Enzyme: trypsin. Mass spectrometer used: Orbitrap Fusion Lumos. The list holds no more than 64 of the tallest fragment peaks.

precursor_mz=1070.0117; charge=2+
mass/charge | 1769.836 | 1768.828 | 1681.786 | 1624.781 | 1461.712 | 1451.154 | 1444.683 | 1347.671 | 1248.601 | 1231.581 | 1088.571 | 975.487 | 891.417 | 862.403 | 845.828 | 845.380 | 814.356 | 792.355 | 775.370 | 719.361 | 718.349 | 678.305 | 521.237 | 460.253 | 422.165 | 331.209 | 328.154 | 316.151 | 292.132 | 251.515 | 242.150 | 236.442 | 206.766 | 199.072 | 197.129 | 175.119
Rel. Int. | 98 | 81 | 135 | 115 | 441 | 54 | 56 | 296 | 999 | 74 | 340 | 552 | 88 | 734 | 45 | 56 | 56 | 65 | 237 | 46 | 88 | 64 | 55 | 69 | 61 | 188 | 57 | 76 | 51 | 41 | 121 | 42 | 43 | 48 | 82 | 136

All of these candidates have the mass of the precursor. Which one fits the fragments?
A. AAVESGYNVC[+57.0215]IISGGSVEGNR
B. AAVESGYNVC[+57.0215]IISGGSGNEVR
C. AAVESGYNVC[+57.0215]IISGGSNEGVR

AAVESGYNVC[+57.0215]IISGGSNEGVR, option C. Matching b and y ions: 16 for A, 16 for B and 18 for C.

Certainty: confident, 99%
Matched peaks:
175.119 → y1
242.150 → b3
316.151 → int. VES
331.209 → y3
422.165 → int. SGYN
460.253 → y4
678.305 → b7
718.349 → y7
775.370 → y8
792.355 → b8
845.380 → y9-NH3
862.403 → y9
891.417 → b9
975.487 → y10
1088.571 → y11
1231.581 → y12-NH3
1248.601 → y12
1347.671 → y13
1444.683 → y14-NH3
1461.712 → y14
1624.781 → y15
1681.786 → y16
1768.828 → y17
1769.836 → y17 isotope